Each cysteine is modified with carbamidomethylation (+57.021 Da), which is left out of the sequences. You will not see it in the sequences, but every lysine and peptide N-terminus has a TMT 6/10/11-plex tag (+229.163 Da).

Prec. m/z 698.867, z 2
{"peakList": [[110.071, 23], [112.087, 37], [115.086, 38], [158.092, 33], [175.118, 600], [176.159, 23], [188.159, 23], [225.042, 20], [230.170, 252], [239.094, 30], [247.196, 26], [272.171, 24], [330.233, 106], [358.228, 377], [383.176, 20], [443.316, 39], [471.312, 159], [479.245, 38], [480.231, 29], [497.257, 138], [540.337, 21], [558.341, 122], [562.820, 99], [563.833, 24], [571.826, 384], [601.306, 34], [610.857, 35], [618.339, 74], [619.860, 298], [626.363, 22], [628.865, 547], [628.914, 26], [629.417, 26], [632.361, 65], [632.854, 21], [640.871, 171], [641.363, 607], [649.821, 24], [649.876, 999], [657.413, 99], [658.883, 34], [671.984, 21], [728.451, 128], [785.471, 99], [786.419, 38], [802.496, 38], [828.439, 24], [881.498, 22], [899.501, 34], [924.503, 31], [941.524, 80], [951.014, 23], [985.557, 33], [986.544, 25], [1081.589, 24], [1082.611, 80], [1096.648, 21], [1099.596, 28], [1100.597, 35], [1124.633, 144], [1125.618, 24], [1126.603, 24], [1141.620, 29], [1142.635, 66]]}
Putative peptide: QISVAGS(+79.97)GGRR
Estimated confidence: 99%
Molecular formula: C51[13C]4H99N19[15N]O20P | Theoretical neutral mass: 1395.7187 Da | Matched intensity: 50% | Cleavages seen: 7 of 10 | Source protein: Uncharacterized protein (CHLRE_05g236700v5, A0A2K3DSU5) | Location: 1546-1556 | Species: Chlamydomonas reinhardtii | Precursor neutral mass: 1395.719 Da
What each peak is: {"imm R-NH3": 112.087, "y1-NH3": 158.092, "y1": 175.118, "cleaved tag": 230.170, "a1": 330.233, "b1": 358.228, "a2": 443.316, "b2": 471.312, "b3-H2O": 540.337, "b3": 558.341, "b10-H3PO4++": 562.820, "a4": 629.417, "precursor-H3PO4++": 649.876, "b4": 657.413, "b5": 728.451, "b6": 785.471, "y9-H3PO4": 828.439, "y10-H3PO4": 941.524, "b10-H3PO4": 1124.633}

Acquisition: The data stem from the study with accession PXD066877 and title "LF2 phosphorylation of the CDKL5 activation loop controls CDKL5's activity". Sample: Chlamydomonas reinhardtii. The study asks how the kinase CDKL5 (LF5) is activated by LF2 and how its loss changes cilia in Chlamydomonas. Purified flagella from wild type and lf5 mutant cells, along with CDKL5 mutant and rescued strains, were compared by TMT-labelled proteomics and phosphoproteomics. Each run holds a TMT mix of several strains. The digestion used trypsin. Fragmentation type: HCD.